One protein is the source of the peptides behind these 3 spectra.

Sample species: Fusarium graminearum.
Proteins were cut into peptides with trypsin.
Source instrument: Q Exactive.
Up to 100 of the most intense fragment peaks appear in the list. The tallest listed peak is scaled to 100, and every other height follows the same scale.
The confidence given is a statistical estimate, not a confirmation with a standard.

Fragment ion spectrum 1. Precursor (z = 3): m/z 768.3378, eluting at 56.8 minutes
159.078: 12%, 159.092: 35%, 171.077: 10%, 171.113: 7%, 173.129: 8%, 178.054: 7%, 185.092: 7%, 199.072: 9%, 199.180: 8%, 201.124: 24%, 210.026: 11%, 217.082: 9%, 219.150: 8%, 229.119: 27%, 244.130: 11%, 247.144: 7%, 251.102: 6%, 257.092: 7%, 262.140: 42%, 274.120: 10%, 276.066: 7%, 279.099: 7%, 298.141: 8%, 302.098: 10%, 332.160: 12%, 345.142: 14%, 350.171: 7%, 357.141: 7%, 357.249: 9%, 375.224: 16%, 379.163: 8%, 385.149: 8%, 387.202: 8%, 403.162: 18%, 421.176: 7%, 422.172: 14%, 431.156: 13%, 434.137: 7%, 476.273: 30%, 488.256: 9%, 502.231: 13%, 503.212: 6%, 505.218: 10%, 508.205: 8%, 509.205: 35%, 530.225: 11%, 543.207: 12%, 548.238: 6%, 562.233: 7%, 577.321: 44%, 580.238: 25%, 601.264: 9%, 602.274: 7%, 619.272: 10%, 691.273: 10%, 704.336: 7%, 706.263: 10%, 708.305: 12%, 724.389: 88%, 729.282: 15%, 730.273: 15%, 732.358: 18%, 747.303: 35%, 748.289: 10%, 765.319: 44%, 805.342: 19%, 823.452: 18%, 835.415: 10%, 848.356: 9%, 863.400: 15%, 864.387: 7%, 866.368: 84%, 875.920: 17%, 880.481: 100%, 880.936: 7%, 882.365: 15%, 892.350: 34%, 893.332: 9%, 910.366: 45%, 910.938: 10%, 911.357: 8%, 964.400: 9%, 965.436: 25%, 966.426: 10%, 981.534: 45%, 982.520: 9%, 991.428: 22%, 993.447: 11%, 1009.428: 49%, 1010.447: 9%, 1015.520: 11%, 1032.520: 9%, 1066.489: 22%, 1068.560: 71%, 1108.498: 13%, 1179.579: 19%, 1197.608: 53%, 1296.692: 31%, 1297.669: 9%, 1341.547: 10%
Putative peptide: EGDFVALMVDC(+57.02)TVTGQASC(+57.02)DK
Conf.: 99%
Interpreted peaks: 262.140 (y2); 422.172 (y3); 509.205 (y4); 580.238 (y5); 708.305 (y6); 765.319 (y7); 866.368 (y8); 965.436 (y9); 1066.489 (y10); 1341.547 (y12); 302.098 (b3); 548.238 (b5); 619.272 (b6); 732.358 (b7); 863.400 (b8); 244.130 (y2-H2O); 562.233 (y5-H2O); 691.273 (y6-NH3); 747.303 (y7-H2O); 748.289 (y7-NH3); 848.356 (y8-H2O); 431.156 (b4-H2O); 530.225 (b5-H2O); 601.264 (b6-H2O); 159.078 (a2); 434.137 (int. ASC(+57.02)D)
Likely also present: WSETGADYVVESTGVFTTIDK, 3+, precursor 769.03. Ions: 274.120 (b2); 375.224 (y3); 403.162 (b3); 476.273 (y4); 577.321 (y5); 724.389 (y6); 823.452 (y7); 880.481 (y8); 910.366 (b8); 981.534 (y9); 1009.428 (b9); 1068.560 (y10); 1108.498 (b10); 1197.608 (y11)

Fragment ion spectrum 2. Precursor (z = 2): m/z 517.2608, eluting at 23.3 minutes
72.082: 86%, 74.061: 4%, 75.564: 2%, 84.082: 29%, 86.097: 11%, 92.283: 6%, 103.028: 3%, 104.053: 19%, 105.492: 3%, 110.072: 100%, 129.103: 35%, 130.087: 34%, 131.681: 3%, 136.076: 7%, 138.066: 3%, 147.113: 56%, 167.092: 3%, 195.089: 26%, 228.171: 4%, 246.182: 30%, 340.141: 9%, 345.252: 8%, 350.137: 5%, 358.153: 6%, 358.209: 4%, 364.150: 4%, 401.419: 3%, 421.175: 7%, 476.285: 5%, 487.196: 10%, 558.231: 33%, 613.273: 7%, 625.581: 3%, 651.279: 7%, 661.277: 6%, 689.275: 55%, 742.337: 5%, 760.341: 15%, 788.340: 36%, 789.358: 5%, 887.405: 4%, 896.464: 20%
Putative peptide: HGYEAMVVK
Conf.: 99%
Interpreted peaks: 147.113 (y1); 246.182 (y2); 345.252 (y3); 476.285 (y4); 896.464 (y8); 195.089 (b2); 358.153 (b3); 487.196 (b4); 558.231 (b5); 689.275 (b6); 788.340 (b7); 887.405 (b8); 129.103 (y1-H2O); 130.087 (y1-NH3); 228.171 (y2-H2O); 340.141 (b3-H2O); 167.092 (a2); 661.277 (a6); 350.137 (int. GYE); 364.150 (int. YEA); 421.175 (int. GYEA); 72.082 (imm V); 84.082 (imm K-NH3); 104.053 (imm M); 110.072 (imm H); 136.076 (imm Y)

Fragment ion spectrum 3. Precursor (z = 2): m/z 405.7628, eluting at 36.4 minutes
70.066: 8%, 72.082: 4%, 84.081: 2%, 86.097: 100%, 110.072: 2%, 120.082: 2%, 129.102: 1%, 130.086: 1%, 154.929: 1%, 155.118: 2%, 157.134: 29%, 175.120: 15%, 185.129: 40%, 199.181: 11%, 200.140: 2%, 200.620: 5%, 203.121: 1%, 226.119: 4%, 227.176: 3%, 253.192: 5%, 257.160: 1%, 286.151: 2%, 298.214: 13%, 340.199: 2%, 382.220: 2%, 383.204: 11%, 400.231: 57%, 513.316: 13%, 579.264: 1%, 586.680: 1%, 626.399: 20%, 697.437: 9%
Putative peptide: LALIPQR
Conf.: 99%
Interpreted peaks: 175.120 (y1); 400.231 (y3); 513.316 (y4); 257.160 (y4++); 626.399 (y5); 697.437 (y6); 185.129 (b2); 298.214 (b3); 286.151 (y2-NH3); 382.220 (y3-H2O); 383.204 (y3-NH3); 157.134 (a2); 199.181 (int. LI-CO); 226.119 (int. PQ); 227.176 (int. LI); 70.066 (imm P); 86.097 (imm L/I)

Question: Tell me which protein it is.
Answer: Alpha-1,2-galactosyltransferase (FUG_LOCUS72902, A0A2H3GDY4, Gibberella zeae).

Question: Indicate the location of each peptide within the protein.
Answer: HGYEAMVVK (99-107), LALIPQR (256-262), EGDFVALMVDCTVTGQASCDK (278-298).

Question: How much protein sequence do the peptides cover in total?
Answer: They cover 12% of the protein, 37 of its 316 residues.